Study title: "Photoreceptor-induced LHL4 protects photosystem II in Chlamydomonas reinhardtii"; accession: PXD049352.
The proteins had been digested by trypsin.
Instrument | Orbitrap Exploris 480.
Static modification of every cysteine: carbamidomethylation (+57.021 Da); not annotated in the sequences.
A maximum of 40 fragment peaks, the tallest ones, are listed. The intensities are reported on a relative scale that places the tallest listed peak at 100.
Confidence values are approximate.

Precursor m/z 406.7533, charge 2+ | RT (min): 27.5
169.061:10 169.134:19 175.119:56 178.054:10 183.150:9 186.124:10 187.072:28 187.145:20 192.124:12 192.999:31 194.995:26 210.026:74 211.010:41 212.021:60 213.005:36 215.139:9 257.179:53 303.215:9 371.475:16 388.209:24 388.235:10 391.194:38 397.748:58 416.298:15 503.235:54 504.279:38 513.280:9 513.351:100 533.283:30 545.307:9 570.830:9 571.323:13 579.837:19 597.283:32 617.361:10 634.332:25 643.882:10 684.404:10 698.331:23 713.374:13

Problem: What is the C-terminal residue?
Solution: Arginine (R)

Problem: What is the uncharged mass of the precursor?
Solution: By the relation M = (m/z − 1.00728) × 2, M is 811.492 Da.

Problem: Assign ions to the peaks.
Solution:
ion	m/z
b2-H2O	169.061
y1	175.119
b2	187.072
y4++	257.179
y2	303.215
prec-H2O++	397.748
y3	416.298
y4	513.351

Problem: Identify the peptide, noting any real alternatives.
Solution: EGLPLKR - 99%

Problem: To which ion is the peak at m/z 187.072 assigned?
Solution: m/z 187.072 is identified as b2, representing the first 2 residues (EG), charge 1+.

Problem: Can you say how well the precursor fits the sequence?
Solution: The calculated value is m/z 406.7531, and the resulting error is +0.6 ppm.